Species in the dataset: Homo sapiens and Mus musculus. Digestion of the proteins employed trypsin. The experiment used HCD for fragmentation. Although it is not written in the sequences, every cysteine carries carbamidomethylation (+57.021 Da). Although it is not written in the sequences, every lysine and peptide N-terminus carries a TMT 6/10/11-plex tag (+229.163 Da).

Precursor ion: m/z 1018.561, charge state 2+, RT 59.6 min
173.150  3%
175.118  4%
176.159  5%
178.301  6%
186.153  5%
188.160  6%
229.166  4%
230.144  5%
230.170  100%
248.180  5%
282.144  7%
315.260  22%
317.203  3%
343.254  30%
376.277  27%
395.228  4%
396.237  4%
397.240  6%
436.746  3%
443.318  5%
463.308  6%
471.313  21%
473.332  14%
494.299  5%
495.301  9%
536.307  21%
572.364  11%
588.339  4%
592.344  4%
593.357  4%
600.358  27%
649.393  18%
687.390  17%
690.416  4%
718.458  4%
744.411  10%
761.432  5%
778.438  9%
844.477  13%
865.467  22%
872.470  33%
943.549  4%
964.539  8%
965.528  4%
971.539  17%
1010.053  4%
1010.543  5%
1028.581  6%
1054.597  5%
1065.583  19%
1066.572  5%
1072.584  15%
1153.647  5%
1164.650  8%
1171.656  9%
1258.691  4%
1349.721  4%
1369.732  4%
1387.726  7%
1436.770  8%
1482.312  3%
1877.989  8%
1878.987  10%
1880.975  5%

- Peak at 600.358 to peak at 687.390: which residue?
  The distance between the peaks is 87.032, which fits the residue mass of serine (S), 87.032.

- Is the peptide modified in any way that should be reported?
  Modifications to report: none.

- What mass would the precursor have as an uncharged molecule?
  The m/z less the proton mass (1.00728), all multiplied by 2, is 2035.107 Da.

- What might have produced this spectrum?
  LQESGQVTVSELCK
Estimated probability: 99%

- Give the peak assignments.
  230.170 = tag ion; 315.260 = a1; 343.254 = b1; 376.277 = y1; 443.318 = a2; 471.313 = b2; 536.307 = y2; 572.364 = a3; 600.358 = b3; 649.393 = y3; 687.390 = b4; 744.411 = b5; 778.438 = y4; 844.477 = a6; 865.467 = y5; 872.470 = b6; 943.549 = a7; 964.539 = y6; 971.539 = b7; 1010.053 = p-NH3²⁺; 1065.583 = y7; 1072.584 = b8; 1153.647 = b9-H2O; 1164.650 = y8; 1171.656 = b9; 1258.691 = b10; 1349.721 = y10; 1369.732 = b11-H2O; 1387.726 = b11; 1436.770 = y11

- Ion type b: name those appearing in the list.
  b1, b2, b3, b4, b5, b6, b7, b8, b9, b10 and b11.

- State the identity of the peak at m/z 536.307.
  Ion y2 is the peak at m/z 536.307: the last 2 residues (CK), charge 1+.

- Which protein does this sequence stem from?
  E3 UFM1-protein ligase 1 (Ufl1, Q8CCJ3, Mus musculus), residues 131 to 144.

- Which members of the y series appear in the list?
  y1, y2, y3, y4, y5, y6, y7, y8, y10 and y11.